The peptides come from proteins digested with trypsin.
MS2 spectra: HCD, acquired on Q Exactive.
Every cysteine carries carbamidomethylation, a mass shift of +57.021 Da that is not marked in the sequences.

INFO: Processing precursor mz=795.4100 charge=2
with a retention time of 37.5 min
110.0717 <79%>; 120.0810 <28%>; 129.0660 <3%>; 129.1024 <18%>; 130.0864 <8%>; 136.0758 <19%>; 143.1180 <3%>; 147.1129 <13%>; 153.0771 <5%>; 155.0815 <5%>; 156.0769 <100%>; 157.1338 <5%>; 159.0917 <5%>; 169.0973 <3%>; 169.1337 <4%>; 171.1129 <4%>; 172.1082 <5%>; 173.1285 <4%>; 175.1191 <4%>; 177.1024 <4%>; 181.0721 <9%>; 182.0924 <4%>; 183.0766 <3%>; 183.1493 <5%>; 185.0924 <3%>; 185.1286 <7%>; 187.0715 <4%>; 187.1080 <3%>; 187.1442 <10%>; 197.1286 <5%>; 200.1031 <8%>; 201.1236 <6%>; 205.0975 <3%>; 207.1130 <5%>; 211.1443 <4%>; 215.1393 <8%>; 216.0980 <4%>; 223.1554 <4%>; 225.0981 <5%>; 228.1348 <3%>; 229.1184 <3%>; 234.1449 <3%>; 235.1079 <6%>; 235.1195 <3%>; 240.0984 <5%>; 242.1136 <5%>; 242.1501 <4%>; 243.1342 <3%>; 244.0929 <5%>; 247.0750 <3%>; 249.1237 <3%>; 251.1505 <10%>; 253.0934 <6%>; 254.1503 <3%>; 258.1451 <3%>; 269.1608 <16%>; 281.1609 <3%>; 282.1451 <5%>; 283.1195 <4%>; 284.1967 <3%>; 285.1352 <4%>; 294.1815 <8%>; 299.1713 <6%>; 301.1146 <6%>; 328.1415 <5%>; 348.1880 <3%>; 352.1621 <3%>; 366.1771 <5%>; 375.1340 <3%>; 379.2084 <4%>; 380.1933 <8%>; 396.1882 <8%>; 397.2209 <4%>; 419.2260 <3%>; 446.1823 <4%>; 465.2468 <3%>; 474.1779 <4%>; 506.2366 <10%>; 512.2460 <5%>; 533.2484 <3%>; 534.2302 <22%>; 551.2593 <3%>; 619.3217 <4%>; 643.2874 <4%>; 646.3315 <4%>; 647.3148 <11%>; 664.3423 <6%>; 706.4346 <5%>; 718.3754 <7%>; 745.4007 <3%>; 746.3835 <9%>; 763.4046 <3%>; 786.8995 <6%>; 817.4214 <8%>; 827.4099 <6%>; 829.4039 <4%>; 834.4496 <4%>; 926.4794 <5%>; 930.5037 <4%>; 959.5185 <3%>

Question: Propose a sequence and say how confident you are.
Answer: QAVDHLVALMDQLH, probability 99%

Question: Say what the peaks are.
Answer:
ion	m/z
y1	156.0769
y2	269.1608
y3	397.2209
y4	512.2460
y5	643.2874
y7	827.4099
y8	926.4794
y11(2+)	646.3315
b2	200.1031
b3	299.1713
b5	551.2593
b6	664.3423
b7	763.4046
b8	834.4496
y2-H2O	251.1505
y3-H2O	379.2084
y3-NH3	380.1933
b2-H2O	182.0924
b2-NH3	183.0766
b3-H2O	281.1609
b3-NH3	282.1451
b4-H2O	396.1882
b5-H2O	533.2484
b5-NH3	534.2302
b6-NH3	647.3148
b7-H2O	745.4007
b7-NH3	746.3835
b8-NH3	817.4214
b9-NH3	930.5037
a2	172.1082
precursor-NH3(2+)	786.8995
AV-CO internal	143.1180
AL-CO internal	157.1338
AV internal	171.1129
AL internal	185.1286
DQ-CO internal	216.0980
DH-CO internal	225.0981
QL internal	242.1501
DQ internal	244.0929
MD internal	247.0750
DH internal	253.0934
LVA internal	284.1967
VDH internal	352.1621
DHL internal	366.1771
MDQ internal	375.1340
VDHL internal	465.2468
imm(H)	110.0717

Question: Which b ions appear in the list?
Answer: b2, b3, b5, b6, b7 and b8.

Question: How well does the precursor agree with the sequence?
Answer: The error is +1.4 ppm relative to the theoretical m/z of 795.4089.